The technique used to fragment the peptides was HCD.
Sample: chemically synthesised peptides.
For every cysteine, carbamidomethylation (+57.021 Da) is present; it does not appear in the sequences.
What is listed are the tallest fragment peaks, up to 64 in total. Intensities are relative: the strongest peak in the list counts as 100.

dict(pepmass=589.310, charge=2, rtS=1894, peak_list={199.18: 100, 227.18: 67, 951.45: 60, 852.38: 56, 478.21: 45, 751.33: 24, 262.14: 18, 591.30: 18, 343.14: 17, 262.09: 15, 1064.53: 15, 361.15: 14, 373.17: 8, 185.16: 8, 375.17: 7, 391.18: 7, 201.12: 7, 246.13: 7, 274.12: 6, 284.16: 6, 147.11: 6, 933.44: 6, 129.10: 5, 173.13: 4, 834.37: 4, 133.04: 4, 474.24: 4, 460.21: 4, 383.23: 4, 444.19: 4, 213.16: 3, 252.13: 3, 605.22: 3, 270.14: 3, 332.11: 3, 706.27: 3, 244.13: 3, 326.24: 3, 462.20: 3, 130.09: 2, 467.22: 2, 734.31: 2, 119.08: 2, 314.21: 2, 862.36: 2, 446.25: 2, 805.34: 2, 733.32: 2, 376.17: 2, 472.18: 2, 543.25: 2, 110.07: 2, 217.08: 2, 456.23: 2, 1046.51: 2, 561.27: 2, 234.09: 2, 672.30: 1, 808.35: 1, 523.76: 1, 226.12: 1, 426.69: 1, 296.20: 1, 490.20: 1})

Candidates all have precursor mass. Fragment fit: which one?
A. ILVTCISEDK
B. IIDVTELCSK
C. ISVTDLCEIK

ILVTCISEDK, candidate A. Ion matches (b and y): 13 for A, 4 for B and 3 for C.

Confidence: 0.99
Fragment annotation: 147.11 [y1]; 262.14 [y2]; 391.18 [y3]; 478.21 [y4]; 591.30 [y5]; 751.33 [y6]; 376.17 [y6 2+]; 852.38 [y7]; 426.69 [y7 2+]; 951.45 [y8]; 1064.53 [y9]; 227.18 [b2]; 326.24 [b3]; 129.10 [y1-H2O]; 130.09 [y1-NH3]; 244.13 [y2-H2O]; 373.17 [y3-H2O]; 460.21 [y4-H2O]; 733.32 [y6-H2O]; 734.31 [y6-NH3]; 834.37 [y7-H2O]; 933.44 [y8-H2O]; 467.22 [y8-H2O 2+]; 1046.51 [y9-H2O]; 523.76 [y9-H2O 2+]; 199.18 [a2]; 173.13 [internal VT-CO]; 185.16 [internal LV-CO]; 201.12 [internal VT]; 213.16 [internal LV]; 217.08 [internal SE]; 234.09 [internal TC-CO]; 246.13 [internal CI-CO]; 262.09 [internal TC]; 274.12 [internal CI]; 296.20 [internal LVT-H2O]; 314.21 [internal LVT]; 332.11 [internal SED]; 343.14 [internal VTC-H2O]; 361.15 [internal VTC]; 375.17 [internal TCI]; 462.20 [internal TCIS]; 474.24 [internal LVTC]; 490.20 [internal CISE]; 133.04 [imm C(cam)]